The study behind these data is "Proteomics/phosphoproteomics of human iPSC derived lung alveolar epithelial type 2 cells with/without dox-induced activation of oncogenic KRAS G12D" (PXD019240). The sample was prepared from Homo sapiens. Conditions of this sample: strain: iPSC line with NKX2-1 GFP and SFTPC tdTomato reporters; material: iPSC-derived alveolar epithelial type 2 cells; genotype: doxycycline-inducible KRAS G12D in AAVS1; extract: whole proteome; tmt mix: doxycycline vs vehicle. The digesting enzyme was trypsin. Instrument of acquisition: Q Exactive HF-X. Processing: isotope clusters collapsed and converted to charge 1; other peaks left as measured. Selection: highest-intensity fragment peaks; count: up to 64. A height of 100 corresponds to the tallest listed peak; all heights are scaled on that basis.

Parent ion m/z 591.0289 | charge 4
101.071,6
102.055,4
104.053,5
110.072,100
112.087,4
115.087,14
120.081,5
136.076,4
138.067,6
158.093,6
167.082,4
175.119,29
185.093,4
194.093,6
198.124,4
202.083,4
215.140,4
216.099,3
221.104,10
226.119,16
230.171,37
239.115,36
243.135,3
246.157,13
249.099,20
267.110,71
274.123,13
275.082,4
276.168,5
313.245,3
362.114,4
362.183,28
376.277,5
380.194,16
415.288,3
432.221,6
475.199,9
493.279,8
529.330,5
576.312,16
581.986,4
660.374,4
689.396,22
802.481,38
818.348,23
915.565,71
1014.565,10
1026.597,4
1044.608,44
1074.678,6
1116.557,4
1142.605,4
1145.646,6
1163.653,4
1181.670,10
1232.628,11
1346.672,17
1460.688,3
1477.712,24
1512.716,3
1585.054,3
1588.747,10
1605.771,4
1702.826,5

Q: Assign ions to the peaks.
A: y1 175.119, y2 246.157, y4 432.221, y7 818.348, y9 1232.628, y10 1346.672, y11 1477.712, y12 1605.771, y13 1702.826, b2 274.123, b4 475.199, y1-NH3 158.093, y11-NH3 1460.688, y12-NH3 1588.747, internal C[+57.0215]NS 362.114, internal NGK[+229.1629] 529.330, internal MNGK[+229.1629] 660.374, Q immonium 101.071, E immonium 102.055, M immonium 104.053, R-NH3 immonium 112.087, intact tag 230.171

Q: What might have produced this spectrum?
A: LC[+57.0215]NSPSPQMNGK[+229.1629]PC[+57.0215]EGEAR
Estimated confidence: 99%

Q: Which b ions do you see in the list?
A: b2 and b4.

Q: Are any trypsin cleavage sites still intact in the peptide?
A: None were missed.

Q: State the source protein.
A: Thrombospondin-1 (THBS1, P07996), residues 461 to 479.